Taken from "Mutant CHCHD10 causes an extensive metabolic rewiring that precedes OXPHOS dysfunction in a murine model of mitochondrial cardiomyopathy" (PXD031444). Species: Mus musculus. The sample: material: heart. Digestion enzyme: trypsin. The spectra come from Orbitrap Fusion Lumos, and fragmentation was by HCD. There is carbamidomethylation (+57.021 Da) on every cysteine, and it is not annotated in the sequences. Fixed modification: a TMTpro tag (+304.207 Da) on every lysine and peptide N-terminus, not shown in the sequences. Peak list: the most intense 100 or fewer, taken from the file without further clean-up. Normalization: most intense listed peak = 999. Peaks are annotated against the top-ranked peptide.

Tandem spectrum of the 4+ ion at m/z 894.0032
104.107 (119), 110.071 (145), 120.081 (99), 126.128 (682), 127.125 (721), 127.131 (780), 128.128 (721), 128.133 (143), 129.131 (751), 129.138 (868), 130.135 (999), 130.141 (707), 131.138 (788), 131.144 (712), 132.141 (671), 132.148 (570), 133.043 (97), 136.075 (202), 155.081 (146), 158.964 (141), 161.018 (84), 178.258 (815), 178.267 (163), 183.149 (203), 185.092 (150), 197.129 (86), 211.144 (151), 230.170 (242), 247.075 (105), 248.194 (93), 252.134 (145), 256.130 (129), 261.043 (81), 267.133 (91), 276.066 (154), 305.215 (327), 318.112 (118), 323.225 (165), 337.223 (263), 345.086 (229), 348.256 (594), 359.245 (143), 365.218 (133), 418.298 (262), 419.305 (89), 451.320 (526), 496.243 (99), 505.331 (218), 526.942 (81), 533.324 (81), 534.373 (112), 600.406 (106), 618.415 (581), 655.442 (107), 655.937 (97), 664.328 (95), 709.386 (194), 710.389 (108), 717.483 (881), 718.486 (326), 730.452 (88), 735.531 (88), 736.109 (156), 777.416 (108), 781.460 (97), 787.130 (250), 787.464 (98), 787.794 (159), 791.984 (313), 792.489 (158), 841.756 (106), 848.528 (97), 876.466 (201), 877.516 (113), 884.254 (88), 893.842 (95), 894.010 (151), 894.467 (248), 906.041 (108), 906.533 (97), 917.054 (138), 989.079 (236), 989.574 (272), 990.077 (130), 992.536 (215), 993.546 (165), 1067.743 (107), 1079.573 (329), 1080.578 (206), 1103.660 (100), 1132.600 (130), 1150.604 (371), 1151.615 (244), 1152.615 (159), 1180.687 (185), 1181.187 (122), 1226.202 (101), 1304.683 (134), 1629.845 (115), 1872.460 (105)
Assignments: y1+ (451.320), y4+ (1067.743), y4++ (534.373), y6++ (655.442), y9++ (791.984), y10++ (848.528), y11++ (906.041), b1+ (418.298), b2+ (505.331), b3+ (618.415), b4+ (717.483), b5+ (877.516), b6+ (992.536), b7+ (1079.573), b8+ (1150.604), b10+ (1304.683), b3-H2O+ (600.406), b8-H2O+ (1132.600), int PGP (252.134), int SAP (256.130), int PGPI (365.218), immonium C(cam) (133.043), intact tag (305.215), reporter ion (126.128), reporter ion (127.125), reporter ion (127.131), reporter ion (128.128), reporter ion (128.133), reporter ion (129.131), reporter ion (129.138), reporter ion (130.135), reporter ion (130.141), reporter ion (131.138), reporter ion (131.144), reporter ion (132.141), reporter ion (132.148), b1+ isotope (419.305), b4+ isotope (718.486), y9++ isotope (792.489), b6+ isotope (993.546), b7+ isotope (1080.578), b8+ isotope (1151.615), b8+ 2nd isotope (1152.615)
Interpretation: LSLVCDSAPGPITM(+15.99)DLTGDLEALKK
Conf.: firm, 99%
Other candidates: none found
Elemental formula: C138[13C]21H269N31[15N]6O49S2 | Theoretical neutral mass: 3571.9663 Da | Mass error: +4.9 ppm | Bonds covered: 15 of 24 | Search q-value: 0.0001 | From protein: Rho GDP-dissociation inhibitor 2 (Arhgdib, Q61599) | Position in protein: 71-95 | Taxon: Mus musculus | Observed mass: 3571.984 Da | Order not fixed by the main ion series: P9-G10, P11-M14, T17-D19, L20-E21, A22-K24